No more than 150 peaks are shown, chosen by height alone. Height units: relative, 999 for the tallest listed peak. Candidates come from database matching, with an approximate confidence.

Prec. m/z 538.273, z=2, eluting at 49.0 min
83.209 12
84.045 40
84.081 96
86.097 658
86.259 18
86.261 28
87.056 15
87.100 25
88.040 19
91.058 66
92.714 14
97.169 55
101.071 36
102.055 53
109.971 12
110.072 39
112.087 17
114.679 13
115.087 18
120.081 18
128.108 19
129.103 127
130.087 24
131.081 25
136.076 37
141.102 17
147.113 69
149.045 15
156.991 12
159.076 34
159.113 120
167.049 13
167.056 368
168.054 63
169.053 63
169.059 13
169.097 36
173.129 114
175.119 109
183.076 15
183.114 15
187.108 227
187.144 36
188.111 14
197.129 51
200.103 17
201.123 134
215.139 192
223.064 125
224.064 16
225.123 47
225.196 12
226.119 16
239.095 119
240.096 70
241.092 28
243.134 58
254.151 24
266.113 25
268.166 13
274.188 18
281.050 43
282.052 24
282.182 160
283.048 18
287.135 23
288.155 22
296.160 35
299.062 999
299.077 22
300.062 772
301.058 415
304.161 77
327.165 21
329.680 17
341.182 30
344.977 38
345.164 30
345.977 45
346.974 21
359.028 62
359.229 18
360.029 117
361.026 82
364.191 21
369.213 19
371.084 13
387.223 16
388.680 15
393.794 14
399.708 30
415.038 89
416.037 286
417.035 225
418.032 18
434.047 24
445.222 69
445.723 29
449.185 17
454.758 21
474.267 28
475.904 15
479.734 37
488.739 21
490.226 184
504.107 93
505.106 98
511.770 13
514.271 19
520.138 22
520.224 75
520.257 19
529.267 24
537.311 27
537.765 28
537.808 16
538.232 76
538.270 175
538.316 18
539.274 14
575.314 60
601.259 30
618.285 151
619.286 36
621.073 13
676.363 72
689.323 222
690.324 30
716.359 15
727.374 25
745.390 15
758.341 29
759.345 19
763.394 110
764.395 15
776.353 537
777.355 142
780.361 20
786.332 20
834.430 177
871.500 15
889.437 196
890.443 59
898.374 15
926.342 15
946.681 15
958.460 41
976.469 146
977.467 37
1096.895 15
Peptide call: VSLSAQGEER
How sure: 99%
Modifications: none
Chemical formula: C43H74N14O18
Calculated monoisotopic mass: 1074.5306 Da
Cleavages seen: 8 of 9
Protein match: Holocarboxylase synthetase, isoform C (Hcs, A0A0B4LGM5)
Location: 127-136
Taxon: Drosophila melanogaster
Interpreted peaks:
mz,ion
84.05,immonium E-H2O
86.10,immonium L/I
101.07,immonium Q
102.06,immonium E
112.09,immonium R-NH3
159.11,a2
169.10,b2-H2O
175.12,y1
187.11,b2
188.11,b2 isotope
282.18,b3-H2O
287.14,y2-NH3
288.16,SLS internal
304.16,y2
345.16,y6^2+
359.23,a4
369.21,b4-H2O
387.22,b4
388.68,y7^2+
445.22,y8^2+
445.72,y8^2+ isotope
479.73,y9-H2O^2+
488.74,y9^2+
490.23,y4
529.27,precursor-H2O^2+
538.27,precursor^2+
601.26,y5-NH3
618.29,y5
619.29,y5 isotope
689.32,y6
690.32,y6 isotope
758.34,y7-H2O
759.35,y7-H2O isotope
776.35,y7
777.36,y7 isotope
889.44,y8
890.44,y8 isotope
958.46,y9-H2O
976.47,y9
977.47,y9 isotope

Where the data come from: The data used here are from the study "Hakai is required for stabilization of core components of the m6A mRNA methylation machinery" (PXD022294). Taxonomy: Drosophila melanogaster. Enzymatic digestion was performed using trypsin. Spectra from Q Exactive Plus, fragmentation method HCD.